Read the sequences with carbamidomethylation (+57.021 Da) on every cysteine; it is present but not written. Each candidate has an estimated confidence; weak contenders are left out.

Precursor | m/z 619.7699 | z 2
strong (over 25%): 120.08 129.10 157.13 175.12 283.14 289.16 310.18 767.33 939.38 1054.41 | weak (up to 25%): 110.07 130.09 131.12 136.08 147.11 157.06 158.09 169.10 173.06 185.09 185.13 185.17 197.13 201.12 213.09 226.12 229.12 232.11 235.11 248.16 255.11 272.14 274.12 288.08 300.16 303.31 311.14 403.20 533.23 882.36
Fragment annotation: [(157.13, "a2"), (289.16, "y2"), (1054.41, "y9"), (120.08, "imm F"), (767.33, "y6"), (939.38, "y8"), (175.12, "y1"), (185.13, "b2"), (272.14, "y2-NH3"), (229.12, "int. LD"), (288.08, "int. DGD"), (882.36, "y7"), (235.11, "int. FS"), (158.09, "y1-NH3"), (300.16, "b3"), (201.12, "int. LD-CO"), (173.06, "int. DG"), (533.23, "y4")]
Candidate peptides:
1) ALDGDFSEDNR: 99%
Calculated mass: 1237.5211 Da; Precursor mass error: +3.3 ppm; Share of listed intensity explained: 59%; Bonds covered: 7 of 10; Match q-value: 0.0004; Measured neutral mass: 1237.525 Da; Residues whose order the peaks leave open: A1-L2, F6-S7, E8-D9

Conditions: This sample is of Mus musculus origin. Digestion of the proteins employed trypsin. Run on Q Exactive HF, fragmented with HCD.